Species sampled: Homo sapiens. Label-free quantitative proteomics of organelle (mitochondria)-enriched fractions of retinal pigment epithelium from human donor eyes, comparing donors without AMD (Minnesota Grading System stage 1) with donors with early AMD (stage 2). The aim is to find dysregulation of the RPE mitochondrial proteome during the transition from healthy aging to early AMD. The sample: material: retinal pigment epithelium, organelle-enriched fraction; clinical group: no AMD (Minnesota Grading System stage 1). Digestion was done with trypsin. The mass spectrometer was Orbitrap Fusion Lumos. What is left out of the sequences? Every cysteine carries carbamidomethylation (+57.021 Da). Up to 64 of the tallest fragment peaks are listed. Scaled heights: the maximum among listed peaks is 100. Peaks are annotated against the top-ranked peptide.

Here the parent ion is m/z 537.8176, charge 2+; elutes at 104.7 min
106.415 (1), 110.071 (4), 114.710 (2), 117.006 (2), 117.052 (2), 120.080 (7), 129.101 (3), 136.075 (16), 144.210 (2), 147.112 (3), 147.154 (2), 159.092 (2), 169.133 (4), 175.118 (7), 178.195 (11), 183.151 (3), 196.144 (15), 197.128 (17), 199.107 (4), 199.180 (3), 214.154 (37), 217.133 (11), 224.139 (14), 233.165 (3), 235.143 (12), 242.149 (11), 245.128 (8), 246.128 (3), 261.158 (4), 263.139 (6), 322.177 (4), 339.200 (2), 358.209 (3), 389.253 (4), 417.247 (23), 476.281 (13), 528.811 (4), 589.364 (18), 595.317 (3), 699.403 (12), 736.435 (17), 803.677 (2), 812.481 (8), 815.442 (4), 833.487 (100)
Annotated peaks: y1 175.12, y3 389.25, y4 476.28, y5 589.36, y6 736.44, y7 833.49, y7^2+ 417.25, b2 242.15, b3 339.20, b2-18 224.14, b3-17 322.18, a2 214.15, parent-18^2+ 528.81, PF-28 internal 217.13, FL-28 internal 233.17, PF internal 245.13, FL internal 261.16, LPF internal 358.21, Imm-F 120.08
Call: QLPFLSTLR
Confidence: very strong
Modified residues: none; Calculated mass: 1073.6233 Da; Intensity explained: 66%; Cleavages seen: 6 of 8; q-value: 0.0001; Source protein: Spermatogenesis-associated protein 20 (SPATA20, Q8TB22); Position in protein: 746-754; Precursor neutral mass: 1073.621 Da; Stretches of unproven order: Q1-L2, T7-L8